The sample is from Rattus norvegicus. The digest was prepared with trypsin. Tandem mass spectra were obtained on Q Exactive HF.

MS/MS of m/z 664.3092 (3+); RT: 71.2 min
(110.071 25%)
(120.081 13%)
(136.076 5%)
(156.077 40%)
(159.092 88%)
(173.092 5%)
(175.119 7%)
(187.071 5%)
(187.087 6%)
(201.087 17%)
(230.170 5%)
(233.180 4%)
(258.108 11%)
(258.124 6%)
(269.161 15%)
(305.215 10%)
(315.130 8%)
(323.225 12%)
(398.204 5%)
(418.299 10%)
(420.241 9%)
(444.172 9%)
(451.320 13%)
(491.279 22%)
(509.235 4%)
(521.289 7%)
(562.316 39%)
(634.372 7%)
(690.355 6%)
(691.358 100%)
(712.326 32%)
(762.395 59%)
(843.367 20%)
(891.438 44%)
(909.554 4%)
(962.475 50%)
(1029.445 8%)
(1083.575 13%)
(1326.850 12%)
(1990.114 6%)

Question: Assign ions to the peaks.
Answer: y1 +H = 156.077, y2 +L = 269.161, y3 +E = 398.204, y6 +GEQ = 712.326, y7 +M = 843.367, y8 +W = 1029.445, b1 +(tmtpro)-D = 420.241, b2 +A = 491.279, b3 +A = 562.316, b4 +E = 691.358, b5 +A = 762.395, b6 +E = 891.438, b7 +A = 962.475, y4-NH3 = 509.235, internal AE-CO = 173.092, internal GE = 187.071, internal AE = 201.087, internal EQ = 258.108, internal AW = 258.124, internal GEQ = 315.130, internal GEQE = 444.172, imm H = 110.071, imm W = 159.092, tag ion = 305.215

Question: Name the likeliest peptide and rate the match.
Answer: {"(tmtpro)-DAAEAEAWMGEQELH": "99%"}

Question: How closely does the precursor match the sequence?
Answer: The m/z should be 664.3094 in theory, so the error is -0.3 ppm.

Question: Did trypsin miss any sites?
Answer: None were missed.